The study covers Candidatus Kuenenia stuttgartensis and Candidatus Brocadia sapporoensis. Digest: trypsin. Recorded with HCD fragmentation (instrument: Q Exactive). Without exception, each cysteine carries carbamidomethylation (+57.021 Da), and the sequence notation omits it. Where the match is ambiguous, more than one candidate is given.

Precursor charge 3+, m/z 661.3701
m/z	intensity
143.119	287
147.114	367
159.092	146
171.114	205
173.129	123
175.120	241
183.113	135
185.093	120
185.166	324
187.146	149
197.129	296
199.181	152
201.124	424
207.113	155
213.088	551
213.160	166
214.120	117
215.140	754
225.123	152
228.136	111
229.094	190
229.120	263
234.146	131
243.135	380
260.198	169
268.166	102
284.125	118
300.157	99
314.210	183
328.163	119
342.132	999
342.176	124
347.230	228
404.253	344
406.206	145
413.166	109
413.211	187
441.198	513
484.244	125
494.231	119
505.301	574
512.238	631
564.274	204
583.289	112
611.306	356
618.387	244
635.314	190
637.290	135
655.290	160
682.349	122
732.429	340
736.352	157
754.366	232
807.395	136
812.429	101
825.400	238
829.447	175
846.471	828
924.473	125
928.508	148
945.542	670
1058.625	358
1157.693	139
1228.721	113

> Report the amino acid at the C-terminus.
K, that is, lysine.

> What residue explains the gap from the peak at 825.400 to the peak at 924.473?
A difference of 99.073 is observed; it matches valine (V), residue mass 99.068.

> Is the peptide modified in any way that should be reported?
Nope.

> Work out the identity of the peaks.
int. VA-CO 143.12
y1+ 147.11
int. VA 171.11
int. SI-CO 173.13
int. SI-H2O 183.11
int. PD-CO 185.09
int. VI-CO 185.17
int. SI 201.12
int. PD 213.09
int. VI 213.16
int. VN 214.12
a2+ 215.14
b2-H2O+ 225.12
int. NL 228.14
int. NN 229.09
int. EV 229.12
b2+ 243.14
y2+ 260.20
int. APD 284.13
int. EVA 300.16
int. VNN 328.16
int. PDE 342.13
int. NNL 342.18
y3+ 347.23
y4+ 404.25
int. APDE 413.17
int. PDEV 441.20
y5+ 505.30
int. PDEVA 512.24
int. PDEVAV 611.31
y6+ 618.39
b6-H2O+ 637.29
b6+ 655.29
y7+ 732.43
b7-H2O+ 736.35
b7+ 754.37
b8-H2O+ 807.40
b8+ 825.40
y8-NH3+ 829.45
y8+ 846.47
b9+ 924.47
y9-NH3+ 928.51
y9+ 945.54
y10+ 1058.63
y11+ 1157.69
y12+ 1228.72

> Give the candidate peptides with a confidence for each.
#1 ELAPDEVAVIVNNLTGSIK (99%)

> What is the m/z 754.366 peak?
The peak at m/z 754.366 belongs to b7+, i.e. the first 7 residues (ELAPDEV), charge 1+.

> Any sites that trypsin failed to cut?
No site was missed.